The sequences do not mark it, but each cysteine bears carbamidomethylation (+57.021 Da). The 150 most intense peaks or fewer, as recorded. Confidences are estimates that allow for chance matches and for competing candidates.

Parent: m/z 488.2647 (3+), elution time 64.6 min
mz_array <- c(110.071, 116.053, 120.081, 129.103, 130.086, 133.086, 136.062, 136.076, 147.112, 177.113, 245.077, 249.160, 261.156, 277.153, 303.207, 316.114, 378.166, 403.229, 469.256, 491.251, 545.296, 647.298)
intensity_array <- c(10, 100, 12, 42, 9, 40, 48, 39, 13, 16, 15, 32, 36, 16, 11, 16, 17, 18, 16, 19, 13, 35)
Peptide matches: {"YLVDVILDEAANK": 0.99}
Mods: none | Calculated mass: 1461.7715 Da | Precursor error: +0.5 ppm | Share of listed intensity explained: 48% | Bonds covered: 6 of 12 | Neutral mass: 1461.772 Da
Peak assignments: y1-H2O at 129.10; y1-NH3 at 130.09; immonium Y at 136.08; y1 at 147.11; a2 at 249.16; y2 at 261.16; b2 at 277.15; int. DEA at 316.11; y4 at 403.23; b4 at 491.25; y6 at 647.30

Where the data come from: Taxon: Klebsiella pneumoniae. Recorded for this sample: extract: phosphopeptide enrichment. The digesting enzyme was trypsin. The instrument was TripleTOF 5600.